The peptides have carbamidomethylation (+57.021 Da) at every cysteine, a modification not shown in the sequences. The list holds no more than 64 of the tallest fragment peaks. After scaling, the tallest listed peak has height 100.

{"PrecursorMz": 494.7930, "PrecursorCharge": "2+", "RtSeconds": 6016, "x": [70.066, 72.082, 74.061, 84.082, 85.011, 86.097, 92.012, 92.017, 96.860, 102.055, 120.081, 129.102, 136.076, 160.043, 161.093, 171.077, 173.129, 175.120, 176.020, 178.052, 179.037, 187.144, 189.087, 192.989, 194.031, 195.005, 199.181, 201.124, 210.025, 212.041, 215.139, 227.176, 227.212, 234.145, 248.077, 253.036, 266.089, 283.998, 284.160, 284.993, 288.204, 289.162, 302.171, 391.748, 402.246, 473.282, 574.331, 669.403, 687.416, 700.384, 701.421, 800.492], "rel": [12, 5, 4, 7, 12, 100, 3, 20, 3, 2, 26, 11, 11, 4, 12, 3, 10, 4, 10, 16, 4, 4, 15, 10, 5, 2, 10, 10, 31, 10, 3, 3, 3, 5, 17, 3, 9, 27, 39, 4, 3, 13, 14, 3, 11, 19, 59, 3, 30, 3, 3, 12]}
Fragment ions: y1 (175.120); y3 (289.162); y4 (402.246); y5 (473.282); y6 (574.331); y7 (687.416); y8 (800.492); b2 (189.087); b3 (302.171); y7-H2O (669.403); y8-H2O++ (391.748); b2-H2O (171.077); b3-H2O (284.160); a1 (74.061); a2 (161.093); int SL-CO (173.129); int LT-CO (187.144); int LL-CO (199.181); int SL (201.124); int LT (215.139); int LL (227.176); immonium L/I (86.097)
Call: TSLLTALGGR, probability 99%
Elemental formula: C42H77N13O14
Calculated mass: 987.5713 Da
Share of listed intensity explained: 58%
Backbone bonds with an ion: 7 of 9
Species: Arabidopsis thaliana
Precursor neutral mass: 987.571 Da

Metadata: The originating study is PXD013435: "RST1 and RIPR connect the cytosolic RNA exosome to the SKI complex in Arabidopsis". Species of origin: Arabidopsis thaliana. Sample details: strain: Col-0; material: flower buds. The peptides come from proteins digested with trypsin. Source instrument: Q Exactive.